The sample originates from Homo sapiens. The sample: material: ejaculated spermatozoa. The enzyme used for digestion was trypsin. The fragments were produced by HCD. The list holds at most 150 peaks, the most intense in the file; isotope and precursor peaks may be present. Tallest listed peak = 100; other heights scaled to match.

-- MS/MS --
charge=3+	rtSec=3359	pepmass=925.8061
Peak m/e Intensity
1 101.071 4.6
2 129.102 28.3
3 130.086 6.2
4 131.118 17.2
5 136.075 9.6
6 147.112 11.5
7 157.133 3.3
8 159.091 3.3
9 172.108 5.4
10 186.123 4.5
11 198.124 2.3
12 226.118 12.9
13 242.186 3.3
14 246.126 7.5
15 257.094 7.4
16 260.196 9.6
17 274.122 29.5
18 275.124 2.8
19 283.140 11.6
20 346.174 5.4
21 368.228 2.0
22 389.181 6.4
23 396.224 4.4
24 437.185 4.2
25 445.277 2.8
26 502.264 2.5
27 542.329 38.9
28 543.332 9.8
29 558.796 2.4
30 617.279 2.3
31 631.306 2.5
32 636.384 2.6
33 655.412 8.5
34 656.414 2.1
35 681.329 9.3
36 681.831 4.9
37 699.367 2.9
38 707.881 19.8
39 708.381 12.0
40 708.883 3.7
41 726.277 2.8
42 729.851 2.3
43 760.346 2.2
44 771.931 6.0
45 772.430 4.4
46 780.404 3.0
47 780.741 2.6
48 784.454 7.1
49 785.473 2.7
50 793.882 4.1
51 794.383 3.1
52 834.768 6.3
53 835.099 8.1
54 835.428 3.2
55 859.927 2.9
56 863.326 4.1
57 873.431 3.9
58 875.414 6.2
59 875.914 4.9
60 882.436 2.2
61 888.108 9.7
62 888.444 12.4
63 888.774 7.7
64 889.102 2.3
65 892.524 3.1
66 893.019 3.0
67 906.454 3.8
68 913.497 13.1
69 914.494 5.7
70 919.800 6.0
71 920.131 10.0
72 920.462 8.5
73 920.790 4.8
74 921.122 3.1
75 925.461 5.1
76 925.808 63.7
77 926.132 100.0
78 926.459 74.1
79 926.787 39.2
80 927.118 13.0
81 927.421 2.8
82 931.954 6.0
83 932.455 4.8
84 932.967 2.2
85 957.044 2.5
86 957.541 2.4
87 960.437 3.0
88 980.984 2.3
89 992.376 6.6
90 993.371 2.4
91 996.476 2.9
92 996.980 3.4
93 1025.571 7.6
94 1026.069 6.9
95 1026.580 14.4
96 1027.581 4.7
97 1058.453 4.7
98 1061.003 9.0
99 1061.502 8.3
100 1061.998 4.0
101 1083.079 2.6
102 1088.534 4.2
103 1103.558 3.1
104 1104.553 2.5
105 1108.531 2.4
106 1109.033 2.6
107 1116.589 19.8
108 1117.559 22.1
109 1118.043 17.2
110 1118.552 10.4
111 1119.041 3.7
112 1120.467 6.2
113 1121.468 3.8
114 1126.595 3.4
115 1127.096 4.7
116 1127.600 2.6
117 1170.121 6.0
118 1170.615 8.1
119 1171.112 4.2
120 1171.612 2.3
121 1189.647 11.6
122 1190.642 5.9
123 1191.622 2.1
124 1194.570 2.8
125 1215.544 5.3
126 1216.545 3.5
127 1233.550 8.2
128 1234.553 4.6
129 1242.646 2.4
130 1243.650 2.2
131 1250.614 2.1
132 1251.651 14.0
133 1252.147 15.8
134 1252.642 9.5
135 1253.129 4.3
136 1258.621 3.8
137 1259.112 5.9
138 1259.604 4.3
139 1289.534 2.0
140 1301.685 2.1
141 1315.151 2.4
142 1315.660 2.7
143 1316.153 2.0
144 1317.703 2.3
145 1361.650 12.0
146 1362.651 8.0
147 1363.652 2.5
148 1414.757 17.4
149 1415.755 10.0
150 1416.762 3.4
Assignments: 147.11 y1 +K; 260.20 y2 +L; 445.28 y4 +GQ; 542.33 y5 +P; 655.41 y6 +L; 784.45 y7 +E; 913.50 y8 +E; 1026.58 y9 +L; 1189.65 y10 +Y; 1317.70 y11 +Q; 1414.76 y12 +P; 707.88 y12^2; 771.93 y13^2 +K; 892.52 y15^2 +KL; 957.04 y16^2 +E; 1025.57 y17^2 +H; 1083.08 y18^2 +D; 1126.60 y19^2 +S; 1170.12 y20^2 +S; 1251.65 y21^2 +Y; 834.77 y21^3; 888.11 y22^3 +C[Carbamidomethyl]; 274.12 b2 +LC[Carbamidomethyl]; 437.19 b3 +Y; 726.28 b6 +SSD; 863.33 b7 +H; 992.38 b8 +E; 1120.47 b9 +K; 1233.55 b10 +L; 617.28 b10^2; 1361.65 b11 +K; 681.33 b11^2; 729.85 b12^2 +P; 793.88 b13^2 +Q; 875.41 b14^2 +Y; 931.95 b15^2 +L; 996.48 b16^2 +E; 1061.00 b17^2 +E; 1194.57 b20^2 +LPG; 1258.62 b21^2 +Q; 1315.15 b22^2 +L; 129.10 y1-H2O; 130.09 y1-NH3; 242.19 y2-H2O; 699.37 y12-NH3^2; 1242.65 y21-H2O^2; 1215.54 b10-H2O; 1108.53 b18-H2O^2; 246.13 a2; 919.80 parent-H2O^3; 925.81 parent^3; 198.12 int. PQ-CO; 226.12 int. PQ; 283.14 int. PGQ; 389.18 int. PQY; 396.22 int. LPGQ; 502.26 int. PQYL; 631.31 int. PQYLE; 760.35 int. PQYLEE; 101.07 imm Q; 136.08 imm Y; 275.12 b2 isotope; 543.33 y5 isotope; 656.41 y6 isotope; 681.83 b11^2 isotope; 708.38 y12^2 isotope; 708.88 y12^2 2nd isotope; 772.43 y13^2 isotope; 794.38 b13^2 isotope; 835.10 y21^3 isotope; 835.43 y21^3 2nd isotope; 875.91 b14^2 isotope; 888.44 y22^3 isotope; 888.77 y22^3 2nd isotope; 889.10 y22^3 3rd isotope; 893.02 y15^2 isotope; 914.49 y8 isotope; 920.13 parent-H2O^3 isotope; 920.46 parent-H2O^3 2nd isotope; 920.79 parent-H2O^3 3rd isotope; 932.46 b15^2 isotope; 957.54 y16^2 isotope; 993.37 b8 isotope; 996.98 b16^2 isotope; 1026.07 y17^2 isotope; 1027.58 y9 isotope; 1061.50 b17^2 isotope; 1062.00 b17^2 2nd isotope; 1109.03 b18-H2O^2 isotope; 1121.47 b9 isotope; 1127.10 y19^2 isotope; 1127.60 y19^2 2nd isotope; 1170.62 y20^2 isotope; 1171.11 y20^2 2nd isotope; 1171.61 y20^2 3rd isotope; 1190.64 y10 isotope; 1216.55 b10-H2O isotope; 1234.55 b10 isotope; 1252.15 y21^2 isotope; 1252.64 y21^2 2nd isotope; 1315.66 b22^2 isotope; 1316.15 b22^2 2nd isotope; 1362.65 b11 isotope; 1363.65 b11 2nd isotope; 1415.76 y12 isotope; 1416.76 y12 2nd isotope
Matches:
- LC[Carbamidomethyl]YSSDHEKLKPQYLEELPGQLK: 99%
Modified residues: carbamidomethylation on C2 | Chemical formula: C124H195N31O39S | Precursor error: +0.6 ppm | Intensity explained: 64% | Backbone bonds with an ion: 22 of 22 | Protein's organism: Homo sapiens | Stretches of unproven order: none